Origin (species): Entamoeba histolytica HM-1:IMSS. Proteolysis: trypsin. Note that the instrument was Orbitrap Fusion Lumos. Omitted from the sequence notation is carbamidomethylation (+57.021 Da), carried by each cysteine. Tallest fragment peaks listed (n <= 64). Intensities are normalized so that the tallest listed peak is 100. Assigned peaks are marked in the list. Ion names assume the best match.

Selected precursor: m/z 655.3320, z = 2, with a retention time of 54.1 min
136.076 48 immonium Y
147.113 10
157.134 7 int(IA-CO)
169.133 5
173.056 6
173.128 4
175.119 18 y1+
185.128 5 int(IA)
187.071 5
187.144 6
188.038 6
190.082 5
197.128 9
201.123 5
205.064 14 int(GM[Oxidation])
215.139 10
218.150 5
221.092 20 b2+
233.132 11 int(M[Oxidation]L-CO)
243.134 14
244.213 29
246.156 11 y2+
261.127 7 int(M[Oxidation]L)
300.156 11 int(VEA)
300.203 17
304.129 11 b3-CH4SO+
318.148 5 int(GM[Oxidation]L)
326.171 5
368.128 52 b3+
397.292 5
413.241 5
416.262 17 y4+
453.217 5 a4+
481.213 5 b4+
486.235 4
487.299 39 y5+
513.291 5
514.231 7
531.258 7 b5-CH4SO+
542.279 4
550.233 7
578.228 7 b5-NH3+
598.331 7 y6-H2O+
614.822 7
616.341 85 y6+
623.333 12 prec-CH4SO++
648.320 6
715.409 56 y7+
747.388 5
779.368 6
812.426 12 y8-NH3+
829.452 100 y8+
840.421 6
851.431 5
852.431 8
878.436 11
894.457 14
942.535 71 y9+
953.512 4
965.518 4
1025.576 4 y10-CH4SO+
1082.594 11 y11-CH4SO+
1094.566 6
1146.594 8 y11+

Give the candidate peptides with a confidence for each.
YGM[Oxidation]LNVEAGIAR
Confidence: 99%
Other possibilities: -